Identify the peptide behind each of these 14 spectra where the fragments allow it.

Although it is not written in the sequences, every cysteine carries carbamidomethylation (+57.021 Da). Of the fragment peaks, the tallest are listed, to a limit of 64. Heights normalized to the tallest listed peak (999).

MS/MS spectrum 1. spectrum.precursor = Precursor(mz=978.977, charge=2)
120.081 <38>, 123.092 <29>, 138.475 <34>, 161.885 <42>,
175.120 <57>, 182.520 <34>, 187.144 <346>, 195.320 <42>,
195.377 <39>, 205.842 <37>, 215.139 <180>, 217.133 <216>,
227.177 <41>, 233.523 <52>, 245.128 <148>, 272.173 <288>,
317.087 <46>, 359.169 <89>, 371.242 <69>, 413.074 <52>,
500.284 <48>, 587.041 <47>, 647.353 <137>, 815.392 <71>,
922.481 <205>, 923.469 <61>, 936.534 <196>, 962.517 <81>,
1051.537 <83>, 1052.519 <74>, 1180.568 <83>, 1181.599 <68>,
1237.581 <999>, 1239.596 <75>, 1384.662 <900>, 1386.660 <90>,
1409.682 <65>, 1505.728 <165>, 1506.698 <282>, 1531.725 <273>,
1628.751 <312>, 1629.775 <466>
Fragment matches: 175.120 [y1], 272.173 [y2], 371.242 [y3], 500.284 [y4], 647.353 [y5], 922.481 [y7], 1180.568 [y9], 1237.581 [y10], 1384.662 [y11], 1531.725 [y12], 215.139 [b2], 187.144 [a2], 217.133 [internal PF-CO], 245.128 [internal PF], 120.081 [immonium F]
Best hit: TLNPFFGEEFQFEVPR (very high)

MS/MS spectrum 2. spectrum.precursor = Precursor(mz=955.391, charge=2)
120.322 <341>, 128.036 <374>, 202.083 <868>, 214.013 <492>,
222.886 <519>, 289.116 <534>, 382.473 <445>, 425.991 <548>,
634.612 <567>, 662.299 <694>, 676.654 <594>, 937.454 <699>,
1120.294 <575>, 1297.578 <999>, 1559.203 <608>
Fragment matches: 202.083 [b2], 289.116 [b3], 1297.578 [y11-CH4SO]
Best hit: NSSMETYDTVM(+15.99)NTNMR (low); NSSMETYDTVMNTNM(+15.99)R (very low); NSSM(+15.99)ETYDTVMNTNMR (very low)

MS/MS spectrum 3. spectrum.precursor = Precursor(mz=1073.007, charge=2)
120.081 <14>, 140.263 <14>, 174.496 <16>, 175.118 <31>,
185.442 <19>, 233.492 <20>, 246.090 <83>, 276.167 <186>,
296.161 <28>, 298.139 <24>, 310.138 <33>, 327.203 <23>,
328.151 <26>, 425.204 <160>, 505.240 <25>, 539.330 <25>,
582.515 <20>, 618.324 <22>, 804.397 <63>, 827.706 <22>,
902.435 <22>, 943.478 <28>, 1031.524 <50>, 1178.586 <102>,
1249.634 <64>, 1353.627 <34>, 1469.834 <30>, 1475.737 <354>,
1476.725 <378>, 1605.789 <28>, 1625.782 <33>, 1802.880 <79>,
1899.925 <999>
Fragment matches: 175.118 [y1], 276.167 [y2], 505.240 [y4], 618.324 [y5], 804.397 [y6], 1031.524 [y8], 1178.586 [y9], 1249.634 [y10], 1475.737 [y12], 1802.880 [y15], 1899.925 [y16], 246.090 [b2], 296.161 [internal PPT], 298.139 [internal PEA], 310.138 [internal PTE-H2O], 328.151 [internal PTE], 425.204 [internal PPTE], 120.081 [immonium F]
Best hit: MNPPTEPEAFQVWLNDTR (very high)

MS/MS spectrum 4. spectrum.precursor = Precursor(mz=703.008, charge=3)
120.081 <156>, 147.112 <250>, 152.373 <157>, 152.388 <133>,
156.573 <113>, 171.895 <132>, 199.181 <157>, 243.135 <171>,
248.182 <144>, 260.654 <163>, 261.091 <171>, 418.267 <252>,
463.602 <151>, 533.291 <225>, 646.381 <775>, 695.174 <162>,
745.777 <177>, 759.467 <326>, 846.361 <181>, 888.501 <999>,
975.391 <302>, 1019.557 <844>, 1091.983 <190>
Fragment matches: 147.112 [y1], 418.267 [y4], 533.291 [y5], 646.381 [y6], 759.467 [y7], 888.501 [y8], 1019.557 [y9], 243.135 [b2], 846.361 [b8], 975.391 [b9], 261.091 [internal ME]
Best hit: LEGETSNDELMEILDSAIK (very high)

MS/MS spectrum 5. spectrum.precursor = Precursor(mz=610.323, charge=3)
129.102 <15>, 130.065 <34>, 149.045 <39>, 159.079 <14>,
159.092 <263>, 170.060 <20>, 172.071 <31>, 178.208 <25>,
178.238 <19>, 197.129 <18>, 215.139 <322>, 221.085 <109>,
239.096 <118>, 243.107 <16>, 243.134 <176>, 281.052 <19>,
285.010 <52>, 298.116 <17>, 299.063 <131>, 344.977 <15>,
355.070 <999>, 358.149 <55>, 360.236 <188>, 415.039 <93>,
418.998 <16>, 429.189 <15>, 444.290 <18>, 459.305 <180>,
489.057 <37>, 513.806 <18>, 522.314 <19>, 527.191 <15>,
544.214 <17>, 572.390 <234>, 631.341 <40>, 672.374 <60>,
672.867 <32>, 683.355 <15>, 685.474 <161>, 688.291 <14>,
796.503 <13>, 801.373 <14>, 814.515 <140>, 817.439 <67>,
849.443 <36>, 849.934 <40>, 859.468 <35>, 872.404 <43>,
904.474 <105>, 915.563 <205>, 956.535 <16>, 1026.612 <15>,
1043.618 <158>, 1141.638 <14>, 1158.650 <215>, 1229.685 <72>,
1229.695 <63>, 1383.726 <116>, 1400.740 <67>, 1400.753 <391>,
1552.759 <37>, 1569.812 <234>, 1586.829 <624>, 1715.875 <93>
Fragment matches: 360.236 [y3], 459.305 [y4], 572.390 [y5], 685.474 [y6], 814.515 [y7], 915.563 [y8], 1043.618 [y9], 522.314 [y9++], 1158.650 [y10], 1229.685 [y11], 672.374 [y12++], 1400.753 [y13], 1586.829 [y14], 1715.875 [y15], 243.134 [b2], 129.102 [y1-H2O], 796.503 [y7-H2O], 513.806 [y9-NH3++], 1383.726 [y13-NH3], 1569.812 [y14-NH3], 849.443 [y15-H2O++], 849.934 [y15-NH3++], 215.139 [a2], 172.071 [internal GN], 243.107 [internal GNA], 358.149 [internal WGN], 429.189 [internal WGNA], 159.092 [immonium W]
Best hit: LEWGNADQTEILVGRK (very high)

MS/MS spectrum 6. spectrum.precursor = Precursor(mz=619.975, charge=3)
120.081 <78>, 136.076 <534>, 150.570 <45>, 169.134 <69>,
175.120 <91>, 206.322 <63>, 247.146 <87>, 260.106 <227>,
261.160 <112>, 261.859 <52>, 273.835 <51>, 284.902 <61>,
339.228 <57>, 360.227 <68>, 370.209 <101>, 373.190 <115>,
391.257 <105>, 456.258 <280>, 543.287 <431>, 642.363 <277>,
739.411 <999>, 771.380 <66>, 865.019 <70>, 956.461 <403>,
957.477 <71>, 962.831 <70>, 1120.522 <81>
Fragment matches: 175.120 [y1], 456.258 [y4], 543.287 [y5], 642.363 [y6], 739.411 [y7], 370.209 [y7++], 771.380 [b6], 956.461 [b8], 136.076 [immonium Y]
Best hit: LLHDEYGQYPVSPPSR (high)

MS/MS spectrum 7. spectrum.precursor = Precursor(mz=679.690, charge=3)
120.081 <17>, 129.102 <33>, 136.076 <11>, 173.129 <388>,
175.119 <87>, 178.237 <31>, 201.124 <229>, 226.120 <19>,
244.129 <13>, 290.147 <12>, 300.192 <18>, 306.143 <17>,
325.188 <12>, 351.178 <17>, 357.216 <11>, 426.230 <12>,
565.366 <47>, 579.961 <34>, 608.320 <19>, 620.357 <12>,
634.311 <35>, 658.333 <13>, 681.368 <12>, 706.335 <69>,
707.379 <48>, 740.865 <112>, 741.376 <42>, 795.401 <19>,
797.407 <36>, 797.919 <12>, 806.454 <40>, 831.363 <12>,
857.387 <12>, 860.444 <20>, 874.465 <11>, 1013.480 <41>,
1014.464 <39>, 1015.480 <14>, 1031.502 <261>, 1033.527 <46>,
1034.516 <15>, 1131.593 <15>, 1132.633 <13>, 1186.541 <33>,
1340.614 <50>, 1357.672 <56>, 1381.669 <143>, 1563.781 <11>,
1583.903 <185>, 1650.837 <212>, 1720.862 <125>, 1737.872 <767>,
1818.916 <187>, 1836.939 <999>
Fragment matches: 175.119 [y1], 290.147 [y2], 706.335 [y5], 1031.502 [y8], 634.311 [y10++], 1381.669 [y11], 740.865 [y12++], 797.407 [y13++], 1650.837 [y14], 1737.872 [y15], 579.961 [y15+++], 1836.939 [y16], 201.124 [b2], 300.192 [b3], 874.465 [b16++], 1013.480 [y8-H2O], 1014.464 [y8-NH3], 1720.862 [y15-NH3], 860.444 [y15-H2O++], 1818.916 [y16-H2O], 426.230 [b5-H2O], 173.129 [a2], 226.120 [internal VSG-H2O], 244.129 [internal VSG], 351.178 [internal VNH], 357.216 [internal VSGL]
Best hit: TVVSGLVNHVPIDEMRDR (very high)

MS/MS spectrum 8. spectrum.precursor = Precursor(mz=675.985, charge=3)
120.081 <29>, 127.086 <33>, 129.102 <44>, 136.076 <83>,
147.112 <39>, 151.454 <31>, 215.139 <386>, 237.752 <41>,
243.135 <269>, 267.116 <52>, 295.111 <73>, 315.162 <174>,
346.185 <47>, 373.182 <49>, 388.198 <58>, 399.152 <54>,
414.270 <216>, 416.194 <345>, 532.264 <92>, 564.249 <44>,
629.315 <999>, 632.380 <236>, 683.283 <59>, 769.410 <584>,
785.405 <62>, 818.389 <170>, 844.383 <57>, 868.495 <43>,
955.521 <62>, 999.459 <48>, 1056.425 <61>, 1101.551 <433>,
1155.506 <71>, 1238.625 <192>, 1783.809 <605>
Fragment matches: 346.185 [y3], 532.264 [y4], 629.315 [y5], 315.162 [y5++], 785.405 [y7], 1101.551 [y10], 1238.625 [y11], 1783.809 [y16], 243.135 [b2], 215.139 [a2], 399.152 [internal EPDG], 683.283 [internal PDGEFH], 120.081 [immonium F]
Best hit: IEPDGEFHSTQGVPWGNR (high)

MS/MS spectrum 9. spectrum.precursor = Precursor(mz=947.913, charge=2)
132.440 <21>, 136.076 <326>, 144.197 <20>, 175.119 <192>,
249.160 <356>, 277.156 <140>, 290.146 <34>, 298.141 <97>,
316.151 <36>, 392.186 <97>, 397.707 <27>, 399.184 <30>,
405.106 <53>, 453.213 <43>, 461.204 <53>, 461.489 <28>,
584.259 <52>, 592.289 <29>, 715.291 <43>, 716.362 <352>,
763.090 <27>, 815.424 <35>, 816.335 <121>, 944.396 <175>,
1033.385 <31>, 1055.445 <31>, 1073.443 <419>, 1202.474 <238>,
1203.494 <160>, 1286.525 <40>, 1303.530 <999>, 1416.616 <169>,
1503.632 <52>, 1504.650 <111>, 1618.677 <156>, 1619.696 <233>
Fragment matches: 175.119 [y1], 290.146 [y2], 453.213 [y3], 584.259 [y4], 715.291 [y5], 816.335 [y6], 944.396 [y7], 1073.443 [y8], 1202.474 [y9], 1303.530 [y10], 1416.616 [y11], 1503.632 [y12], 1618.677 [y13], 277.156 [b2], 392.186 [b3], 1055.445 [y8-H2O], 461.204 [b4-H2O], 249.160 [a2], 298.141 [internal LDS-H2O], 316.151 [internal LDS], 136.076 [immonium Y]
Best hit: YLDSLTEEQTMMYDR (very high)

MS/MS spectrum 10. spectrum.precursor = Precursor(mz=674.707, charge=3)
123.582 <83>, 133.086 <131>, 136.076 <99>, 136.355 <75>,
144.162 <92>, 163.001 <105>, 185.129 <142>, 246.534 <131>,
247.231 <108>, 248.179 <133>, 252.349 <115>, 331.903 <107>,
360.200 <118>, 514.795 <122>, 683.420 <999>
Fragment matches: 123.582 [y2++], 360.200 [y4], 683.420 [y7], 185.129 [b2]
Best hit: ALLPLLQESCDVPLLGGAR (low)

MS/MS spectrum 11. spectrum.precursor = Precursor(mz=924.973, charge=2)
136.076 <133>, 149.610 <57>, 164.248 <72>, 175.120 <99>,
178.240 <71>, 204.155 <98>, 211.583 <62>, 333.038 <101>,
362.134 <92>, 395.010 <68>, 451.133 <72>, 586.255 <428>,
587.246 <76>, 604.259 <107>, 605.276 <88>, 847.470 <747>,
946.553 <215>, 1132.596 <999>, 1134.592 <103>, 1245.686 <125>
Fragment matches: 175.120 [y1], 847.470 [y7], 946.553 [y8], 1132.596 [y10], 1245.686 [y11], 604.259 [b5], 586.255 [b5-H2O], 587.246 [b5-NH3], 136.076 [immonium Y]
Best hit: (-17.03)-QLDYTIGEVPITFVDR (high)

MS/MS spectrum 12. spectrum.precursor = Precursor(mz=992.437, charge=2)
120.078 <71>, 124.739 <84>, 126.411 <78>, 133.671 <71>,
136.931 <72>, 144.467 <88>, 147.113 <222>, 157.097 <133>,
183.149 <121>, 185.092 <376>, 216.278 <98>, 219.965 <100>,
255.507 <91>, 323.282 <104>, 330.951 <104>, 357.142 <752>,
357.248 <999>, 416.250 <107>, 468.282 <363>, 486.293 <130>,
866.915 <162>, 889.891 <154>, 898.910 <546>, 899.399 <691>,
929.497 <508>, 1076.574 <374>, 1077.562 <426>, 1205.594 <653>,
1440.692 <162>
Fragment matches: 147.113 [y1], 357.248 [y3], 486.293 [y4], 929.497 [y8], 1076.574 [y9], 1205.594 [y10], 468.282 [y4-H2O], 889.891 [y16-NH3++], 157.097 [internal PS-CO], 185.092 [internal PS], 357.142 [internal PSGD], 120.078 [immonium F]
Best hit: GMPSGDSM(+15.99)EFNTLDEPIK (low); GM(+15.99)PSGDSMEFNTLDEPIK (low)

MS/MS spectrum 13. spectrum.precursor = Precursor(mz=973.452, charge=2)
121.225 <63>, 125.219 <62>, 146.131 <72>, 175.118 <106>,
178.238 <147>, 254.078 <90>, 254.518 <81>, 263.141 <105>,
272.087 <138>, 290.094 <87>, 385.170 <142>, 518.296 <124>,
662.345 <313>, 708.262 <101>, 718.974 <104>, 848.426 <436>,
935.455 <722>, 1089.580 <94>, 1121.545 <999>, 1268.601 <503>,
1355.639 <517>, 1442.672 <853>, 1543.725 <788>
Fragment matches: 175.118 [y1], 518.296 [y4], 662.345 [y6], 848.426 [y7], 935.455 [y8], 1121.545 [y9], 1268.601 [y10], 1355.639 [y11], 1442.672 [y12], 1543.725 [y13], 290.094 [b3], 272.087 [b3-H2O], 385.170 [b4-H2O]
Best hit: DSSLTSSFWSWGSTIER (very high)

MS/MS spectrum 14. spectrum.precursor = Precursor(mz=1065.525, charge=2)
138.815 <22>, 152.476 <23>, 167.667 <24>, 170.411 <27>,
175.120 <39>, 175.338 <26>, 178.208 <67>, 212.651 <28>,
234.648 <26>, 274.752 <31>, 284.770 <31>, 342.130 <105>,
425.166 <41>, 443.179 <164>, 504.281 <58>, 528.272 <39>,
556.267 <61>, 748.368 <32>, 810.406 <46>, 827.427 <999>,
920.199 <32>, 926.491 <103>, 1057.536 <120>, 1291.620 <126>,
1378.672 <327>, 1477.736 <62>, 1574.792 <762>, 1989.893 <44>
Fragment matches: 175.120 [y1], 504.281 [y4], 827.427 [y7], 926.491 [y8], 1057.536 [y9], 1291.620 [y11], 1378.672 [y12], 1477.736 [y13], 1574.792 [y14], 556.267 [b5], 810.406 [y7-NH3], 342.130 [internal PDE], 443.179 [internal PDET]
Best hit: IPDETPVSSFMVPPETVER (very high)

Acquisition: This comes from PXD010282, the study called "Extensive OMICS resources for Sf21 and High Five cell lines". Species listed for the study: Spodoptera frugiperda and Trichoplusia ni. Cleaved with trypsin. Fragments with a clear isotope pattern were recalculated as singly charged ions.